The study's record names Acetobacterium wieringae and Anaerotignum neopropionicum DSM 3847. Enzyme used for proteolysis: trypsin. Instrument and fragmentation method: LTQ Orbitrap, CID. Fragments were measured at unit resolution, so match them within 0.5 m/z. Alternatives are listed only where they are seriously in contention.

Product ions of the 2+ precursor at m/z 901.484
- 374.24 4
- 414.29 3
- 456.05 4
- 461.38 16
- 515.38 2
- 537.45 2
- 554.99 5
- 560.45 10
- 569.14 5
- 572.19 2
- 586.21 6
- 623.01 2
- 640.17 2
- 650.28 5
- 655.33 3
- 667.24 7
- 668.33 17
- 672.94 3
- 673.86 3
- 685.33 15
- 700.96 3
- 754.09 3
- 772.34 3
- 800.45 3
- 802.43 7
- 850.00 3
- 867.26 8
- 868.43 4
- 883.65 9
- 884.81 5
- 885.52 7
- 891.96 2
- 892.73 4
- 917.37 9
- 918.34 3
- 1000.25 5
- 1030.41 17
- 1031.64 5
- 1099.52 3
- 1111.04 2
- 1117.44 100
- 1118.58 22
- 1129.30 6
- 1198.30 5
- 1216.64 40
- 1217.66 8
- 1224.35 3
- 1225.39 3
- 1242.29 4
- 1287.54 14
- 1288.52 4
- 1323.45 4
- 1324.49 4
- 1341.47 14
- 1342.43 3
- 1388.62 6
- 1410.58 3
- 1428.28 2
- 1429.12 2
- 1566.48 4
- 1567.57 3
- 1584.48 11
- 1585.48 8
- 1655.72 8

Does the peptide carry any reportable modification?
No modification to report.

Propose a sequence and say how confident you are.
IANDTAVSLDEIVSGVAK
Reliability: near certain
Close rivals: nothing close

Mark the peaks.
1117.44 -> y11 | 1216.64 -> y12 | 1118.58 -> y11 M+1 | 668.33 -> b7-17 | 1030.41 -> y10 | 461.38 -> y5 | 685.33 -> b7 | 1341.47 -> b13 | 1287.54 -> y13 | 1584.48 -> b16 | 560.45 -> y6 | 917.37 -> y9 | 1655.72 -> b17 | 1217.66 -> y12 M+1 | 1585.48 -> b16 M+1 | 867.26 -> b9-18 | 885.52 -> b9 | 802.43 -> y8 | 667.24 -> b7-18 | 586.21 -> b6 | 1129.30 -> b11 | 1388.62 -> y14 | 569.14 -> b6-17 | 1000.25 -> b10 | 374.24 -> y4 | 1288.52 -> y13 M+1 | 1323.45 -> b13-18 | 1324.49 -> b13-17 | 1224.35 -> b12-18 | 1099.52 -> y11-18 | 772.34 -> b8 | 1410.58 -> b14-18 | 655.33 -> y7-18 | 1342.43 -> b13 M+1 | 918.34 -> y9 M+1

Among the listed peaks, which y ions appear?
y4, y5, y6, y8, y9, y10, y11, y12, y13 and y14.

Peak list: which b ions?
b6, b7, b8, b9, b10, b11, b13, b16 and b17.